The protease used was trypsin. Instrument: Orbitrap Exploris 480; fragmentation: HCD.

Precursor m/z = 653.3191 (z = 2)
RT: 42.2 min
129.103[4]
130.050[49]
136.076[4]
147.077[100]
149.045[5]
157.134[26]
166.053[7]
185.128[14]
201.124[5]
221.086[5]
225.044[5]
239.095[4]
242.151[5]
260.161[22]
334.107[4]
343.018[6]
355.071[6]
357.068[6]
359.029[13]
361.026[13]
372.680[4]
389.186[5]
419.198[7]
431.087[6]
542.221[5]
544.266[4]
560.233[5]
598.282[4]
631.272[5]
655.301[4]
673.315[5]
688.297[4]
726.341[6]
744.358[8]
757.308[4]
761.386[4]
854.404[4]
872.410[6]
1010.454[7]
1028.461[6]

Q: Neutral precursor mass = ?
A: In daltons, 1304.624, from (m/z − 1.00728) × 2.

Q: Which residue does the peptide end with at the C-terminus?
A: Glutamine, symbol Q.

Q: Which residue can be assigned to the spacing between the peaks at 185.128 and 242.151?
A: The gap equals 57.023 and corresponds to glycine (G), which has a residue mass of 57.021.

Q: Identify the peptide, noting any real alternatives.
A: {"AIGSASEGAQSSLQ": 0.99}

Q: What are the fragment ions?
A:
mz,ion
147.077,y1 +Q
260.161,y2 +L
185.128,b2 +AI
242.151,b3 +G
673.315,b8
744.358,b9 +A
872.410,b10 +Q
130.050,y1-17
598.282,b7-18
655.301,b8-18
726.341,b9-18
854.404,b10-18
1028.461,b12-18
157.134,a2
201.124,internal-SL

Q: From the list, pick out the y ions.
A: y1 and y2.

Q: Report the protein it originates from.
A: Proteasome subunit alpha type (psma5, Q6TGV6), residues 169 to 182.